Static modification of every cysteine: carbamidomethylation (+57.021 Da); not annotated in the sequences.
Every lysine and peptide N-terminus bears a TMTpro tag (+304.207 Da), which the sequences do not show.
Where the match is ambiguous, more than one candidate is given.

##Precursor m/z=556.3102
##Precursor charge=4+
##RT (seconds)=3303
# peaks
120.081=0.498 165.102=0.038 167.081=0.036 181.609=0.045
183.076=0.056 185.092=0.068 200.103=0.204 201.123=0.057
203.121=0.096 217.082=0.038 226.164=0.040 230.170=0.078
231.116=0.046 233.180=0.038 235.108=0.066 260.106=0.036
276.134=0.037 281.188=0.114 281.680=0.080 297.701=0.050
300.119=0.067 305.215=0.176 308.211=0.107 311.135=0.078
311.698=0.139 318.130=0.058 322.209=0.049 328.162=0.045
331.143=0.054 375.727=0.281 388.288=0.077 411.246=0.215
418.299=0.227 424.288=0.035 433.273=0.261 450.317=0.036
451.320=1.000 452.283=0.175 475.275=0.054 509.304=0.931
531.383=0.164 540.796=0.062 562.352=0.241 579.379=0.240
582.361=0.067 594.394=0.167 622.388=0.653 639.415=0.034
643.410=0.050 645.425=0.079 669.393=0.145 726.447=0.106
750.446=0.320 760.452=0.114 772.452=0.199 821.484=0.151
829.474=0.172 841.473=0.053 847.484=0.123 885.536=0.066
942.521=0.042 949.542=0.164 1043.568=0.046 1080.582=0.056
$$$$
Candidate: FGIQAQMVTTDFQK (prob. 0.99)
Molecular formula: C88[13C]14H162N20[15N]4O28S
Cleavages seen: 13 of 13
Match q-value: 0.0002
From protein: Proteasome subunit beta type-3 (PSMB3, P49720)
Protein's organism: Homo sapiens
Observed mass: 2221.212 Da
Residues the ladder does not order: none
Matched peaks:
- 120.081: immonium F
- 200.103: int QA
- 201.123: int VT
- 203.121: int MV-CO
- 217.082: int TD
- 226.164: y1++
- 231.116: int MV
- 260.106: int QM
- 276.134: int FQ
- 281.680: y2-NH3++
- 300.119: int TTD-H2O
- 305.215: cleaved tag
- 318.130: int TTD
- 328.162: int QAQ
- 331.143: int AQM
- 424.288: a1
- 451.320: y1
- 452.283: b1
- 509.304: b2
- 562.352: y2-NH3
- 579.379: y2
- 594.394: a3
- 622.388: b3
- 726.447: y3
- 750.446: b4
- 821.484: b5
- 841.473: y4
- 942.521: y5
- 949.542: b6
- 1043.568: y6
- 1080.582: b7

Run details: The sample was taken from Homo sapiens. The sample: material: Merkel cell carcinoma cells. Digested with trypsin. The fragmentation method was HCD, and the measurements were made on Orbitrap Eclipse.